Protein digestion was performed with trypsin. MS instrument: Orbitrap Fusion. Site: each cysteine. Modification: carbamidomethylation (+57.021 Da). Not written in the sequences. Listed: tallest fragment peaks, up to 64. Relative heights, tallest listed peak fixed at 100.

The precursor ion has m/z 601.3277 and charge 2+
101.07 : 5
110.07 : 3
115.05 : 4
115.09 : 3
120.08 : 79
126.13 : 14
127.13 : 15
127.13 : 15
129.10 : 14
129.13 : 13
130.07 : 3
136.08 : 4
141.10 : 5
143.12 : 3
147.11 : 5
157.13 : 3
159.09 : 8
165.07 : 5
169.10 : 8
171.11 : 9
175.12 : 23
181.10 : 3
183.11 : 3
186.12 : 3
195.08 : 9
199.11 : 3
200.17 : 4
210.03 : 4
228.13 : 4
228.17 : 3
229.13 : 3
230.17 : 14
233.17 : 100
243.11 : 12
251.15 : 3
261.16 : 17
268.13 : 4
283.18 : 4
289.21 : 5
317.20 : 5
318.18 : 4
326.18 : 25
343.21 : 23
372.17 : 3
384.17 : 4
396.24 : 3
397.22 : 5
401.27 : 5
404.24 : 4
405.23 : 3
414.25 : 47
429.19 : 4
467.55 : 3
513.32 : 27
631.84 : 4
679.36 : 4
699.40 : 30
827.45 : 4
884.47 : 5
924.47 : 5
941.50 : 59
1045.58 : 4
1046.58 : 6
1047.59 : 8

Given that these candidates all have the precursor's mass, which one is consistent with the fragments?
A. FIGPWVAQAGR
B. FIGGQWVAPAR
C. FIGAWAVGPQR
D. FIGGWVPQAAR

B: FIGGQWVAPAR.

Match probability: 99%
Assigned peaks:
233.17 a2
120.08 imm. F
941.50 y9
414.25 y4
699.40 y6
513.32 y5
326.18 y3-17
343.21 y3
175.12 y1
261.16 b2
243.11 int GGQ
171.11 int IG
169.10 int AP
159.09 imm. W
101.07 imm. Q
884.47 y8
924.47 y9-17
141.10 int AP-28
397.22 y4-17
318.18 b3
429.19 int GGQW
115.05 int GG
228.13 int IGG
827.45 y7
229.13 y2-17
396.24 y4-18
143.12 int IG-28
372.17 int GQW